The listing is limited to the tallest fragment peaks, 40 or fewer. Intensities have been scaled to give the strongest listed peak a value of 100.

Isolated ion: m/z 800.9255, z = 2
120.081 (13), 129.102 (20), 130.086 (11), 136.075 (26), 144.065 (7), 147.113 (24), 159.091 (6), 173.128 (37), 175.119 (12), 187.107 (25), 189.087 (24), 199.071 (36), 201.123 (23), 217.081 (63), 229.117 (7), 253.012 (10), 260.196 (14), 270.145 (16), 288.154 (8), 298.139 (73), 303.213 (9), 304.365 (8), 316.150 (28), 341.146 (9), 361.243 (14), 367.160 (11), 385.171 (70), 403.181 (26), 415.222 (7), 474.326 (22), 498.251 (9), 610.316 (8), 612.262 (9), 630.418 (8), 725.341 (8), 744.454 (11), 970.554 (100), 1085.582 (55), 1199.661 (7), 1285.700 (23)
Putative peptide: DTVSIDPENGVLTLK
Assignment confidence: near certain, 99%
PTMs: none | Elemental formula: C69H117N17O26 | Calculated monoisotopic mass: 1599.8356 Da | Mass error: +0.5 ppm | Explained intensity: 83% | Bonds covered: 11 of 14 | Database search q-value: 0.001 | Protein: B30.2/SPRY domain-containing protein (PCOR1329_LOCUS41587, A0ABN9TRU7) | Location: 755-769 | Order taken from the database: D1-T2, P7-E8, G10-V11
Peaks accounted for:
147.113	y1
260.196	y2
361.243	y3
474.326	y4
630.418	y6
744.454	y7
970.554	y9
1085.582	y10
1285.700	y12
217.081	b2
316.150	b3
403.181	b4
129.102	y1-H2O
130.086	y1-NH3
199.071	b2-H2O
298.139	b3-H2O
385.171	b4-H2O
498.251	b5-H2O
189.087	a2
288.154	a3
173.128	TV-CO internal
187.107	VS internal
201.123	TV internal
229.117	ID internal
341.146	PEN internal
610.316	PENGVL internal

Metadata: Organism(s): Prorocentrum donghaiense. Experimental condition: material: cells (field phytoplankton); setting: coastal sea, dinoflagellate bloom area; extract: tryptic peptides, high-pH reversed-phase fraction. The protease here was trypsin. Fragmentation was carried out by HCD, with Q Exactive HF as the instrument.